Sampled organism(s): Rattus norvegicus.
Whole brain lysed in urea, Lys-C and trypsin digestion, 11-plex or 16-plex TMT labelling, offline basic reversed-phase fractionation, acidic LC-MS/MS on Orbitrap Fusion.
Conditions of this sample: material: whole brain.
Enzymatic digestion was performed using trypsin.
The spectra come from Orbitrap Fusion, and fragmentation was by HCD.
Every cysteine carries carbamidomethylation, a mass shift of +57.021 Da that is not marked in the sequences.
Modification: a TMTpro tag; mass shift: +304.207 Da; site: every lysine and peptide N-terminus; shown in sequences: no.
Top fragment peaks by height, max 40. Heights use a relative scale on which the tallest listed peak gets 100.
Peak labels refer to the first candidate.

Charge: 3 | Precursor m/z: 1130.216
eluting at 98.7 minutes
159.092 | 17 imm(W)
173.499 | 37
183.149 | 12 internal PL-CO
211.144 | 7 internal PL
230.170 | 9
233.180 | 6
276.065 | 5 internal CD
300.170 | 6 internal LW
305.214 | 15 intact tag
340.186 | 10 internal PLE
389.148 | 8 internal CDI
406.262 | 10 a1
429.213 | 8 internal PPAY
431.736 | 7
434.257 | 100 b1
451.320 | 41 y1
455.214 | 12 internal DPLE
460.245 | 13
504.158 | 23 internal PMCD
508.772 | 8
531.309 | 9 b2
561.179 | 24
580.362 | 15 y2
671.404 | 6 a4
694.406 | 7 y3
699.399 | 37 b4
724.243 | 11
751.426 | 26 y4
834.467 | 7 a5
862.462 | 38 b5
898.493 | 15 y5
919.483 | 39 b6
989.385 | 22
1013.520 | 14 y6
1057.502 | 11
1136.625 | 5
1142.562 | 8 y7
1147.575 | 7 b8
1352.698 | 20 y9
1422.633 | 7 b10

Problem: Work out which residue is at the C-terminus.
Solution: It is lysine (K).

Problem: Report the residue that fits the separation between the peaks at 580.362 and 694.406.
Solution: The residue mass of asparagine (N) is 114.043, which matches the gap of 114.044.

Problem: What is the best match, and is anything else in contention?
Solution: EPPAYGPMCDILWSDPLEDFGNEK - near certain

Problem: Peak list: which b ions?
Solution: b1, b2, b4, b5, b6, b8 and b10.

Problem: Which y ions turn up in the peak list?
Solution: y1, y2, y3, y4, y5, y6, y7 and y9.

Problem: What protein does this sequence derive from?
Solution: Protein phosphatase 3 catalytic subunit alpha (Ppp3ca, P63329), residues 220 to 243.